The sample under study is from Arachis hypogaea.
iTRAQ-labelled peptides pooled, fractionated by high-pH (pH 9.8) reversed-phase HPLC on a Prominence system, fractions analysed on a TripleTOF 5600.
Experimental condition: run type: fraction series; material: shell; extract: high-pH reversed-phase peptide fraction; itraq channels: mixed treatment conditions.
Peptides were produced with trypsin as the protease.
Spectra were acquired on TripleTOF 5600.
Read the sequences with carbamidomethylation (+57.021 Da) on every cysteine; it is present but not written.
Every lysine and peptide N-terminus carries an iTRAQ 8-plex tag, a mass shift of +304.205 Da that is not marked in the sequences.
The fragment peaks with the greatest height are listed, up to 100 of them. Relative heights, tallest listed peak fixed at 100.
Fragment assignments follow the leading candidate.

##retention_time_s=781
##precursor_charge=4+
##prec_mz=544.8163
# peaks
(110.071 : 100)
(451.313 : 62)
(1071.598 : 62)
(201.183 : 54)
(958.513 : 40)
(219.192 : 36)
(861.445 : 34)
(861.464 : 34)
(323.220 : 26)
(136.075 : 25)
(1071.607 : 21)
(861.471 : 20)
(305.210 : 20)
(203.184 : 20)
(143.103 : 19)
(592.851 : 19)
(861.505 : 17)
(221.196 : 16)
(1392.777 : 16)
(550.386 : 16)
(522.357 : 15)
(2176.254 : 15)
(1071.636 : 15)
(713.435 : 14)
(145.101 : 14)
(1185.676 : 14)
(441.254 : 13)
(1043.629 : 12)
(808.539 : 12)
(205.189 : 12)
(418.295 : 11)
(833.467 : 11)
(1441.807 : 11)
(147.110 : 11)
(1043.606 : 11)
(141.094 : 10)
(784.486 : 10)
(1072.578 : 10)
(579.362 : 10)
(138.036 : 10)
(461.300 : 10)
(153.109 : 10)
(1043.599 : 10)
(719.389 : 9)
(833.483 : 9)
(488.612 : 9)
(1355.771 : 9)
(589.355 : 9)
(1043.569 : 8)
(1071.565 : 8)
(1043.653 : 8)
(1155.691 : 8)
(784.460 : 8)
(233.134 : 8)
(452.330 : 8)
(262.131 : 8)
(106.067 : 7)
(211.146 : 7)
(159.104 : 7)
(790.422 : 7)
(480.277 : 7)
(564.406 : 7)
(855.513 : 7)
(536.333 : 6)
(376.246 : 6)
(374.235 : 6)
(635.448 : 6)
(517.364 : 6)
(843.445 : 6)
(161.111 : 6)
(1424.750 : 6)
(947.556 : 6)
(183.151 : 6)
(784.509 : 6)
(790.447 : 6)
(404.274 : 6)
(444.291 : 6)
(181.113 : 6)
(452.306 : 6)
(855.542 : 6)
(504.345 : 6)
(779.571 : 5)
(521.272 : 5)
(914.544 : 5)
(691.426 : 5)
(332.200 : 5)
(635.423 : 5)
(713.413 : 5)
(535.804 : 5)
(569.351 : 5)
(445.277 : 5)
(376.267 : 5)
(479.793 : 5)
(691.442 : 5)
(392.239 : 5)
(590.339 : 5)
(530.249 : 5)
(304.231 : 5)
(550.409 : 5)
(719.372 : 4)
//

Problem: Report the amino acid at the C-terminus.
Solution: Lysine, i.e. K.

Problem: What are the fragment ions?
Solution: 451.313 -> y1+ +K; 550.386 -> y2+ +V; 784.486 -> y4+ +AY; 855.513 -> y5+ +A; 719.389 -> b3+ +REE; 790.447 -> b4+ +A; 861.471 -> b5+ +A; 958.513 -> b6+ +P; 1071.607 -> b7+ +L; 592.851 -> b8++ +I; 441.254 -> b9+++ +H; 1392.777 -> b10+ +A; 488.612 -> b11+++ +A; 1043.606 -> a7+; 2176.254 -> precursor+; 110.071 -> imm. H; 136.075 -> imm. Y; 305.210 -> tag ion

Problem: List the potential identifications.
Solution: REEAAPLIHAAYVK, very high

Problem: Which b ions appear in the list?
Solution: b3, b4, b5, b6, b7, b8, b9, b10 and b11.